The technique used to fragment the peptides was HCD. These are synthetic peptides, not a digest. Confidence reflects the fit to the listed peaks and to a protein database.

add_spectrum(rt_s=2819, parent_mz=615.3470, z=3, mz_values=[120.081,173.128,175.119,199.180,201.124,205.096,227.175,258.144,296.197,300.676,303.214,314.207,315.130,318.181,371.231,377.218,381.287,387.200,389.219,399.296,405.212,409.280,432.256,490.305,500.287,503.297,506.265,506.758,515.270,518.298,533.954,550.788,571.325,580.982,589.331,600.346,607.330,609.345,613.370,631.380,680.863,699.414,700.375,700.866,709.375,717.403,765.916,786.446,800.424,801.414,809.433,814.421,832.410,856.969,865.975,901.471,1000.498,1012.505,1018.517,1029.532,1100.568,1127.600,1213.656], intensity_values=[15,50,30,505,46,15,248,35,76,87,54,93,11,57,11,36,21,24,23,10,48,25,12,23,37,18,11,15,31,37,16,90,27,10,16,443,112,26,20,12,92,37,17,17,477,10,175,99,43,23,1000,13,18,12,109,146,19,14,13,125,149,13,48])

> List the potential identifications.
LLSLGFLAQDSVPAEKR (firm)

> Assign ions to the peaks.
y1 = 175.119, y2 = 303.214, y3 = 432.256, y4 = 503.297, y5 = 600.346, y5 2+ = 300.676, y6 = 699.414, y7 = 786.446, y8 = 901.471, y9 = 1029.532, y9 2+ = 515.270, y10 = 1100.568, y10 2+ = 550.788, y11 = 1213.656, y11 2+ = 607.330, y12 2+ = 680.863, y13 2+ = 709.375, y14 2+ = 765.916, y15 2+ = 809.433, y16 2+ = 865.975, b2 = 227.175, b3 = 314.207, b6 = 631.380, y9-NH3 = 1012.505, y9-H2O 2+ = 506.265, y9-NH3 2+ = 506.758, y13-H2O 2+ = 700.375, y13-NH3 2+ = 700.866, y15-H2O 2+ = 800.424, y16-H2O 2+ = 856.969, b3-H2O = 296.197, b4-H2O = 409.280, b6-H2O = 613.370, b11-H2O = 1127.600, a2 = 199.180, precursor-H2O 3+ = 609.345, int. LS-CO = 173.128, int. LS = 201.124, int. GF = 205.096, int. EK = 258.144, int. AQD = 315.130, int. LGF = 318.181, int. LSLG = 371.231, int. GFLA = 389.219, int. SLGF = 405.212, imm. F = 120.081